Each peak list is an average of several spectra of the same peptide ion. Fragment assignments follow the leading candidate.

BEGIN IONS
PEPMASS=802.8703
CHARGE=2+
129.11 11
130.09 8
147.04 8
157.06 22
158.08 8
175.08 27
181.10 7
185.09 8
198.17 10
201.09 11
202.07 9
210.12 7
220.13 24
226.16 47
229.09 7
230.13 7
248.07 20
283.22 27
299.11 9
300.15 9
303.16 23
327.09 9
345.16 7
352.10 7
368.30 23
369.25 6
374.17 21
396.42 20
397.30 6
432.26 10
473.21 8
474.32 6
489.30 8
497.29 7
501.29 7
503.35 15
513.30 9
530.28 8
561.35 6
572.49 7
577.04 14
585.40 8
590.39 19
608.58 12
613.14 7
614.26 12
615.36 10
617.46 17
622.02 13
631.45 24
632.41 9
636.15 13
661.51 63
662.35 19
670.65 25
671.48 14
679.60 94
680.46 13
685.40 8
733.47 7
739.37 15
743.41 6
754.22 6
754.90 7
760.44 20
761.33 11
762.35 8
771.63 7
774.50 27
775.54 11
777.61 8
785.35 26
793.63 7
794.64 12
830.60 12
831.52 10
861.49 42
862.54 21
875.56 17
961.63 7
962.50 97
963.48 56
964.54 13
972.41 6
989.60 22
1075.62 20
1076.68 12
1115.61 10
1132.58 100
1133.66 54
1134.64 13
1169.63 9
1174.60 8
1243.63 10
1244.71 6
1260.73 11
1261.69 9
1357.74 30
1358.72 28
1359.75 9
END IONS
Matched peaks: {"175.08": "y1+ +R", "303.16": "y2+ +Q", "432.26": "y3+ +E", "503.35": "y4+ +A", "631.45": "y5+ +Q", "760.44": "y6+ +E", "861.49": "y7+ +T", "962.50": "y8+ +T", "1075.62": "y9+ +L", "1132.58": "y10+ +G", "1260.73": "y11+ +Q", "1357.74": "y12+ +P", "679.60": "y12++", "248.07": "b2+ +C(+57.02)S", "345.16": "b3+ +P", "473.21": "b4+ +Q", "530.28": "b5+ +G", "743.41": "y6-NH3+", "1115.61": "y10-NH3+", "1243.63": "y11-NH3+", "327.09": "b3-H2O+", "513.30": "b5-NH3+", "220.13": "a2+", "632.41": "y5+ 13C", "761.33": "y6+ 13C", "862.54": "y7+ 13C", "963.48": "y8+ 13C", "1076.68": "y9+ 13C", "1133.66": "y10+ 13C", "1244.71": "y11-NH3+ 13C", "1261.69": "y11+ 13C", "1358.72": "y12+ 13C"}
Suggested sequence: C(+57.02)SPQGLTTEQAEQR, probability 0.99
PTMs: carbamidomethylation on C1
Molecular formula: C63H105N21O26S
Calculated monoisotopic mass: 1603.7260 Da
Explained intensity: 49%

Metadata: Derived from Zea mays. The peptide ions were fragmented by HCD. Fragment m/z values are accurate only to about 0.5.